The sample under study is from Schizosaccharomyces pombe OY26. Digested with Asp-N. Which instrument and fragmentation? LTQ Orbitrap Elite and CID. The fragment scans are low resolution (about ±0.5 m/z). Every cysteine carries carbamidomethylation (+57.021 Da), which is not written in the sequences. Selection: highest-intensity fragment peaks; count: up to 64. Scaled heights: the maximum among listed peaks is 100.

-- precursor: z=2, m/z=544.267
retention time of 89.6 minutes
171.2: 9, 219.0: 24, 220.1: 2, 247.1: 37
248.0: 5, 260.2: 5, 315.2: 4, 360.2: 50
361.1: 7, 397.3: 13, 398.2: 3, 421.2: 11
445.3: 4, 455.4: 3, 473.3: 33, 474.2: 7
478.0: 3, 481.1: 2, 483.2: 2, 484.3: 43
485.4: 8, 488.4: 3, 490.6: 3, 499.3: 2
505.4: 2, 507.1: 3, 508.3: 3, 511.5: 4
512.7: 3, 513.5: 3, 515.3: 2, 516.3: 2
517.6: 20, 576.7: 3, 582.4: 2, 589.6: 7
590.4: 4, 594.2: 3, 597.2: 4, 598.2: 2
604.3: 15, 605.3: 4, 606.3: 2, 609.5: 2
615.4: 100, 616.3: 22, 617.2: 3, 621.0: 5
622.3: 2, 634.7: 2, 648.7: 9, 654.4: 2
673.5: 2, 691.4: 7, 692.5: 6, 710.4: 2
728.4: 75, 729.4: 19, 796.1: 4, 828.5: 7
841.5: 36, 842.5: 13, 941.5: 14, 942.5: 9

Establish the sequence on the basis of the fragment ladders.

The neutral mass calculated from the precursor m/z 544.267 and charge 2+ is 1086.519 Da.

With water plus a proton (19.018) as the starting point, the y ladder from the C-terminus reads:
y2 260.2: +241.2 = a gap, perhaps K/Q + L/I
y3 397.3: +137.1 = H
y4 484.3: +87.0 = S
y5 615.4: +131.1 = M
y6 728.4: +113.0 = L/I
y7 841.5: +113.1 = L/I
Subtract the last y ion from the whole peptide (MH+): 246.0 = a gap, perhaps D + M, or F + V, or M(+15.99) + V

b ions read from the N-terminal end; the starting point is a proton (1.007):
b2 247.1: +246.1 = a gap, perhaps D + M, or F + V, or M(+15.99) + V
b3 360.2: +113.1 = L/I
b4 473.3: +113.1 = L/I
b5 604.3: +131.0 = M
b6 691.4: +87.1 = S
b7 828.5: +137.1 = H
b8 941.5: +113.0 = L/I
Whole peptide (MH+, less water) minus the last b ion: 128.0 = K/Q

The steps fix [246.1 Da]LLMSHL(K/Q), where a mass stands for residues that they leave open. Leu and Ile weigh the same, so both are written L.

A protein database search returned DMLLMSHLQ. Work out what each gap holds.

246.1 = DM (calculated 246.067)
The peptide's calculated mass is 1086.520 Da.

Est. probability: 99%
Peak labels: a2 at 219.0 | b2 at 247.1 | y2 at 260.2 | b3 at 360.2 | b3 iso1 at 361.1 | y3 at 397.3 | y3 iso1 at 398.2 | y7(2+) at 421.2 | a4 at 445.3 | b4 at 473.3 | b4 iso1 at 474.2 | y4 at 484.3 | y4 iso1 at 485.4 | y5-H2O at 597.2 | b5 at 604.3 | b5 iso1 at 605.3 | y5 at 615.4 | y5 iso1 at 616.3 | b6 at 691.4 | y6-H2O at 710.4 | y6 at 728.4 | y6 iso1 at 729.4 | b7 at 828.5 | y7 at 841.5 | y7 iso1 at 842.5 | b8 at 941.5 | b8 iso1 at 942.5